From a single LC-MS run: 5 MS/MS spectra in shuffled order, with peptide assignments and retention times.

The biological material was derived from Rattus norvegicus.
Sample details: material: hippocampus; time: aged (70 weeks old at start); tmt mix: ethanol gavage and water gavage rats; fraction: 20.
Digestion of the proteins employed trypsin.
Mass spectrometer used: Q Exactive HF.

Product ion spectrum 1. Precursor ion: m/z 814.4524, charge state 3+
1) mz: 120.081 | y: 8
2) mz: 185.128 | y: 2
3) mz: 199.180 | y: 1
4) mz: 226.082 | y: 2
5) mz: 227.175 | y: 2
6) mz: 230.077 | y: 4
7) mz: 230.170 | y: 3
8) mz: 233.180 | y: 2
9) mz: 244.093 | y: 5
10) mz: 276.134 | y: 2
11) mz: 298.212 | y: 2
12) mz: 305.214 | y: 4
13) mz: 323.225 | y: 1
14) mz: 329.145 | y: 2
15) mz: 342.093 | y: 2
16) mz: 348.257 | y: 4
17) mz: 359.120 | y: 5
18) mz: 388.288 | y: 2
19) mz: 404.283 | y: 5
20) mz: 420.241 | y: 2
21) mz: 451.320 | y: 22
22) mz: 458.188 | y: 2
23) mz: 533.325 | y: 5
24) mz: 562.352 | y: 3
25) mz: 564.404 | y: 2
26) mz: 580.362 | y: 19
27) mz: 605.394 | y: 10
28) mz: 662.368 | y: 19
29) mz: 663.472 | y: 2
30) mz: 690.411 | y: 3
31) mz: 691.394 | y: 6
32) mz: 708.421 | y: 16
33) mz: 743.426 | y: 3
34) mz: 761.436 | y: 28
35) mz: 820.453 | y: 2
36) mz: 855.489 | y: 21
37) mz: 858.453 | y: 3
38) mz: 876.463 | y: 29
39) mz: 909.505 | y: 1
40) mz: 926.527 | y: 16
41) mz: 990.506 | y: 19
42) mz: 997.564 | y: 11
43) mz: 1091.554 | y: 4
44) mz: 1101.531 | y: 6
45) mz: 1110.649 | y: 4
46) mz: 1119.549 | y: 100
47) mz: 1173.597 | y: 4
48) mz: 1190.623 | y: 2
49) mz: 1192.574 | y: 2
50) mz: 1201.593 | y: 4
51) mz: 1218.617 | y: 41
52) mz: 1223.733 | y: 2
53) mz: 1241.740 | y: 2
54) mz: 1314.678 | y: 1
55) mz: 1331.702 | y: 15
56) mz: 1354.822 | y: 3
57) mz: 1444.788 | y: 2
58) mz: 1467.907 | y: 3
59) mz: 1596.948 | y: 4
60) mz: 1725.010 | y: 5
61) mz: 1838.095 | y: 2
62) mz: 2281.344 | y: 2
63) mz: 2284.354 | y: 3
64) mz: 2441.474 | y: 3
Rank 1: (tmtpro)-VEEVDNEVLLAAFQEK(tmtpro)
Conf.: 0.99
Labelled peaks: {"imm. F": 120.081, "int(LA)": 185.128, "int(LL-CO)": 199.180, "int(NE-H2O)": 226.082, "int(LL)": 227.175, "int(DN)": 230.077, "int(NE)": 244.093, "int(FQ)": 276.134, "int(LLA)": 298.212, "cleaved tag": 305.214, "int(VDN)": 329.145, "int(DNE)": 359.120, "b1": 404.283, "y1": 451.320, "int(EVDN)": 458.188, "b2": 533.325, "y2-H2O": 562.352, "y2": 580.362, "b3": 662.368, "y3-H2O": 690.411, "y3-NH3": 691.394, "y3": 708.421, "b4-H2O": 743.426, "b4": 761.436, "y4": 855.489, "b5-H2O": 858.453, "b5": 876.463, "y5-NH3": 909.505, "y5": 926.527, "b6": 990.506, "y6": 997.564, "a7": 1091.554, "b7-H2O": 1101.531, "y7": 1110.649, "b7": 1119.549, "a8": 1190.623, "b8-NH3": 1201.593, "b8": 1218.617, "y8": 1223.733, "b9-NH3": 1314.678, "b9": 1331.702, "b10": 1444.788}
tR = 94.0 min

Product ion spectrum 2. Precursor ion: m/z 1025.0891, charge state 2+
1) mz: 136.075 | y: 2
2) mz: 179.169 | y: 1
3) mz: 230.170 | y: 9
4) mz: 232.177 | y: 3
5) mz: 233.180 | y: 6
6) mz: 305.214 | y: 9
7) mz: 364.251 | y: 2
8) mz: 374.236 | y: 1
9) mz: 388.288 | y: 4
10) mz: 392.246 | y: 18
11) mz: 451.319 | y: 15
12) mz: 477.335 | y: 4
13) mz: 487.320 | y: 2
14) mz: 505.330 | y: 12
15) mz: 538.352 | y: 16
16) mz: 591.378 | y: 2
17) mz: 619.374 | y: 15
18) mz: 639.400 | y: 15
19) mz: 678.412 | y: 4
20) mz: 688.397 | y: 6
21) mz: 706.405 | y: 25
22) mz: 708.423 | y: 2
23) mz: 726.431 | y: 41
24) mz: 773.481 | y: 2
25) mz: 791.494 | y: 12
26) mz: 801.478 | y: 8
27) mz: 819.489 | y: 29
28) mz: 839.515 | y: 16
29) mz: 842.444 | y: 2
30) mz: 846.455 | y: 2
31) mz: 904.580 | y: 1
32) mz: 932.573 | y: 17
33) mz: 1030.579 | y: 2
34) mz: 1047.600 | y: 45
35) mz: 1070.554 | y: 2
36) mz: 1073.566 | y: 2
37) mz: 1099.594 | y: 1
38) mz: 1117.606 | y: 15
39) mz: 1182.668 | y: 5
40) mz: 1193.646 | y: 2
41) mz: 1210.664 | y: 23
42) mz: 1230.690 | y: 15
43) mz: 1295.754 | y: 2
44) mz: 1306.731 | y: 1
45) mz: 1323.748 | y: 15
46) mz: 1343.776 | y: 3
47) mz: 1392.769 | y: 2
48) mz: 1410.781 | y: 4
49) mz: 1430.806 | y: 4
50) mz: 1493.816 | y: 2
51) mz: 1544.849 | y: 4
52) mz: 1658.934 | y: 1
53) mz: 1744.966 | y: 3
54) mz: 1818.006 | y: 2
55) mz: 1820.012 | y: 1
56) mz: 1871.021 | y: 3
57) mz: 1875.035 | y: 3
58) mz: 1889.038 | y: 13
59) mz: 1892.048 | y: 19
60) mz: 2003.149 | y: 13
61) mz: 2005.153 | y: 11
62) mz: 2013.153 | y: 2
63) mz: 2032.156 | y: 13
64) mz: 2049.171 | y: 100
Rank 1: (tmtpro)-SINSILDYISTSK(tmtpro)
Conf.: 0.99
Labelled peaks: {"imm. Y": 136.075, "cleaved tag": 305.214, "a1": 364.251, "b1": 392.246, "y1": 451.319, "a2": 477.335, "b2-H2O": 487.320, "b2": 505.330, "y2": 538.352, "a3": 591.378, "b3": 619.374, "y3": 639.400, "a4": 678.412, "b4-H2O": 688.397, "b4": 706.405, "y4-H2O": 708.423, "y4": 726.431, "a5": 791.494, "b5-H2O": 801.478, "b5": 819.489, "y5": 839.515, "a6": 904.580, "b6": 932.573, "b7-NH3": 1030.579, "b7": 1047.600, "y7-H2O": 1099.594, "y7": 1117.606, "a8": 1182.668, "b8-NH3": 1193.646, "b8": 1210.664, "y8": 1230.690, "a9": 1295.754, "b9-NH3": 1306.731, "b9": 1323.748, "y9": 1343.776, "b10-H2O": 1392.769, "b10": 1410.781, "y10": 1430.806, "b11-H2O": 1493.816, "y11": 1544.849, "parent": 2049.171}
tR = 94.9 min

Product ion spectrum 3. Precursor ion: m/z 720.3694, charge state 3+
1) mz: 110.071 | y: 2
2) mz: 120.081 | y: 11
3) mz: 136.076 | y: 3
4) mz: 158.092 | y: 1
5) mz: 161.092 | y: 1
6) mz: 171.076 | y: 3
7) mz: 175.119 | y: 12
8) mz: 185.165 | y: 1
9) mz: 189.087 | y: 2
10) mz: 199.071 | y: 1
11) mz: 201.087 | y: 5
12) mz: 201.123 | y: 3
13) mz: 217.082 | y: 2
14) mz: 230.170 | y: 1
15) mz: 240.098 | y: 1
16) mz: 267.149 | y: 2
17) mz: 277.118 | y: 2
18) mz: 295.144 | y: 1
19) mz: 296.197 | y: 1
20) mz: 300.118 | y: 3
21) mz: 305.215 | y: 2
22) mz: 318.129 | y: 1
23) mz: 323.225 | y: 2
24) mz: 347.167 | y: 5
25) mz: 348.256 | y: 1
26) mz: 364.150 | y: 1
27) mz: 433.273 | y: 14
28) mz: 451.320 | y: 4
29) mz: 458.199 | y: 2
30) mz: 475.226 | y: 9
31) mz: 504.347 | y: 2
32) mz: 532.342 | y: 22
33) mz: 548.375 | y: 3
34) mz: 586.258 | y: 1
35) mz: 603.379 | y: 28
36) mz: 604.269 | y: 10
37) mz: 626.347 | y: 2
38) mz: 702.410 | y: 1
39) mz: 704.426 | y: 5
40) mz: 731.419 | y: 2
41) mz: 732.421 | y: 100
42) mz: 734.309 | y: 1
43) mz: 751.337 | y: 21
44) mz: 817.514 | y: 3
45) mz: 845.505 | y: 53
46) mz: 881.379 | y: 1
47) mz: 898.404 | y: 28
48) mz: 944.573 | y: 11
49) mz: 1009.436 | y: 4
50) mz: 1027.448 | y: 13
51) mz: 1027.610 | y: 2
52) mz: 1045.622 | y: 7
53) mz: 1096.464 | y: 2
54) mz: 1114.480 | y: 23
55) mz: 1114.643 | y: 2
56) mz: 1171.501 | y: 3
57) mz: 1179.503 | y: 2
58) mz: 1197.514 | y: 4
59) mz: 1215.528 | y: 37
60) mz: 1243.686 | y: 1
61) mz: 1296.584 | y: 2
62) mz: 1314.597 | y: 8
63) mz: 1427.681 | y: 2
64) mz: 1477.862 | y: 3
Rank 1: (tmtpro)-QVAELVTSEFFEQGDR
Conf.: 0.99
Labelled peaks: {"imm. F": 120.081, "y1-NH3": 158.092, "int(TS-CO)": 161.092, "int(TS-H2O)": 171.076, "y1": 175.119, "int(TS)": 189.087, "int(SE-H2O)": 199.071, "int(AE)": 201.087, "int(VT)": 201.123, "int(SE)": 217.082, "int(FF-CO)": 267.149, "int(EF)": 277.118, "int(FF)": 295.144, "int(TSE-H2O)": 300.118, "cleaved tag": 305.215, "int(TSE)": 318.129, "y3": 347.167, "int(SEF)": 364.150, "b1": 433.273, "y4-NH3": 458.199, "y4": 475.226, "a2": 504.347, "b2": 532.342, "y5-H2O": 586.258, "b3": 603.379, "y5": 604.269, "a4": 704.426, "b4": 732.421, "y6-NH3": 734.309, "y6": 751.337, "a5": 817.514, "b5": 845.505, "y7-NH3": 881.379, "y7": 898.404, "b6": 944.573, "y8-H2O": 1009.436, "y8": 1027.448, "b7-H2O": 1027.610, "b7": 1045.622, "y9-H2O": 1096.464, "y9": 1114.480, "b8-H2O": 1114.643, "y10-H2O": 1197.514, "y10": 1215.528, "b9-H2O": 1243.686, "y11-H2O": 1296.584, "y11": 1314.597, "y12": 1427.681}
tR = 90.5 min

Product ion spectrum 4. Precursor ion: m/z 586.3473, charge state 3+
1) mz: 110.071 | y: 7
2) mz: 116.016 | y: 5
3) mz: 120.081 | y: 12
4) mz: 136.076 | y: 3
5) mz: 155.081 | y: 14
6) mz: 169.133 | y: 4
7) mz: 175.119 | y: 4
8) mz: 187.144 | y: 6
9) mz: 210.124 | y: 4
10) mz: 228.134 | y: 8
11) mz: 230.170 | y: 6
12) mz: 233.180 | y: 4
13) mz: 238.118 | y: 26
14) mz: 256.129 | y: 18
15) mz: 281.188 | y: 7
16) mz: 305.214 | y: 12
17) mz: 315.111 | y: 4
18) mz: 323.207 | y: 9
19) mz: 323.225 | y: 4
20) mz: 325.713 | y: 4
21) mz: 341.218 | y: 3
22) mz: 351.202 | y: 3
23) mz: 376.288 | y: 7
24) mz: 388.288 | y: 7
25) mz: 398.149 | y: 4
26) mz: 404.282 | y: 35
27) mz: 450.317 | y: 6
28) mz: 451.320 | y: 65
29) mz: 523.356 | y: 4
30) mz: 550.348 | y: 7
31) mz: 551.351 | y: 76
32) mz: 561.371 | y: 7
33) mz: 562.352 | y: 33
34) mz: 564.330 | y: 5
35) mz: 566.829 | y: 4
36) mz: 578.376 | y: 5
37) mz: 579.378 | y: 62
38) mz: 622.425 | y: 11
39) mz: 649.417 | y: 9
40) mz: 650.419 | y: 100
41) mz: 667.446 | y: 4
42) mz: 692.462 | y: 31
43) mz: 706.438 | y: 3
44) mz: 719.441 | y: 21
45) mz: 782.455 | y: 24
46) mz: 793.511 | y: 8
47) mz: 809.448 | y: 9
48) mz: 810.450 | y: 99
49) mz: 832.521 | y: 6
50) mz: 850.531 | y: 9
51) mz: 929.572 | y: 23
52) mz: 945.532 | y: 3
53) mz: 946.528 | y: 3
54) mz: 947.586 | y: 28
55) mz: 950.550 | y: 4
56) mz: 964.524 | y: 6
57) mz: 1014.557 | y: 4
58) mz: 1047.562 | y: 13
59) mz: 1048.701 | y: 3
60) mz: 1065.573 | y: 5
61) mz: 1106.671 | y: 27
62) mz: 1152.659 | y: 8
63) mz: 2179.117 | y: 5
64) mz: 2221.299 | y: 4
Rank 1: (tmtpro)-VFVC(cam)PGTLQK(tmtpro)
Conf.: 0.99
Labelled peaks: {"imm. F": 120.081, "int(PG)": 155.081, "int(PGT-H2O)": 238.118, "int(PGT)": 256.129, "cleaved tag": 305.214, "int(C(cam)PG)": 315.111, "a1": 376.288, "b1": 404.282, "y1": 451.320, "a2": 523.356, "b2": 551.351, "y2-H2O": 561.371, "y2-NH3": 562.352, "y2": 579.378, "a3": 622.425, "b3": 650.419, "y3": 692.462, "a4": 782.455, "y4": 793.511, "b4": 810.450, "y5-H2O": 832.521, "y5": 850.531, "y6-H2O": 929.572, "y6": 947.586, "b6": 964.524, "b7-H2O": 1047.562, "b7": 1065.573}
tR = 70.0 min

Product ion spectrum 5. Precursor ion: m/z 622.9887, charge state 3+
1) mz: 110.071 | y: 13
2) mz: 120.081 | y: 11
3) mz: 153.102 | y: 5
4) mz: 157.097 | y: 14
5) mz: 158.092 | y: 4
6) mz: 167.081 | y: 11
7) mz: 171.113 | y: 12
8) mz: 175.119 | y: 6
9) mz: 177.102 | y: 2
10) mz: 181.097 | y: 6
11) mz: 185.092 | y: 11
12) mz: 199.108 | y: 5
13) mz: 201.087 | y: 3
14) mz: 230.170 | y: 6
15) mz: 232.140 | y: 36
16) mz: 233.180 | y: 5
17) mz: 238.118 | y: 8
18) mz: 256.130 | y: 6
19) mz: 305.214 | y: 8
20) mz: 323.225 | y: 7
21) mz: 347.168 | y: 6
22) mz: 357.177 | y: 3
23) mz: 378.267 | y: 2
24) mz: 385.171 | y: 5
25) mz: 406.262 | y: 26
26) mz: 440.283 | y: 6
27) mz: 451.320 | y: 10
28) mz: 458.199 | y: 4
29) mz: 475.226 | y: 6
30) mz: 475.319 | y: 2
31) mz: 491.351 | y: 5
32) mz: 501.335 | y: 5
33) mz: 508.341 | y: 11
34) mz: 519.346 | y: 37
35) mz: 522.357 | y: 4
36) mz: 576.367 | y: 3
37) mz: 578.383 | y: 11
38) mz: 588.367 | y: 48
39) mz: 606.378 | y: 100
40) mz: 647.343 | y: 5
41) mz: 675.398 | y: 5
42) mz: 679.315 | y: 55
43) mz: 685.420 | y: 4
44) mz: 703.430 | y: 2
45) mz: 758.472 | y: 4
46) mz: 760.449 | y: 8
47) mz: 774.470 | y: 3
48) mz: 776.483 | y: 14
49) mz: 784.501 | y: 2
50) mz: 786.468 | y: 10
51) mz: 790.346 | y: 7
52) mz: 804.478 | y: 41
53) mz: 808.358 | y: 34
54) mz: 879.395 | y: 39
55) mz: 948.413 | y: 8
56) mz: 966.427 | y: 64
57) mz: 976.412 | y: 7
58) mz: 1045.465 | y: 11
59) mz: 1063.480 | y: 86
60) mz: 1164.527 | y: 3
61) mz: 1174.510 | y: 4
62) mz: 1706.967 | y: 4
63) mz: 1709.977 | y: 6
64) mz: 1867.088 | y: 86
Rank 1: (tmtpro)-TLSPTPSAEGFQDGR
Conf.: 0.99
Labelled peaks: {"imm. F": 120.081, "int(SP-CO)": 157.097, "y1-NH3": 158.092, "int(SP-H2O)": 167.081, "int(PT-CO)": 171.113, "y1": 175.119, "int(PT-H2O)": 181.097, "int(SP)": 185.092, "int(PT)": 199.108, "int(AE)": 201.087, "y2": 232.140, "y4 2+": 238.118, "int(PSA)": 256.130, "cleaved tag": 305.214, "y3": 347.168, "int(TPSA)": 357.177, "a1": 378.267, "int(PSAE)": 385.171, "b1": 406.262, "y4-NH3": 458.199, "y4": 475.226, "a2": 491.351, "b2-H2O": 501.335, "b2": 519.346, "a3": 578.383, "b3-H2O": 588.367, "b3": 606.378, "y6": 679.315, "b4-H2O": 685.420, "b4": 703.430, "a5": 776.483, "b5-H2O": 786.468, "y7-H2O": 790.346, "b5": 804.478, "y7": 808.358, "y8": 879.395, "y9-H2O": 948.413, "y9": 966.427, "y10-H2O": 1045.465, "y10": 1063.480, "y11": 1164.527}
tR = 51.7 min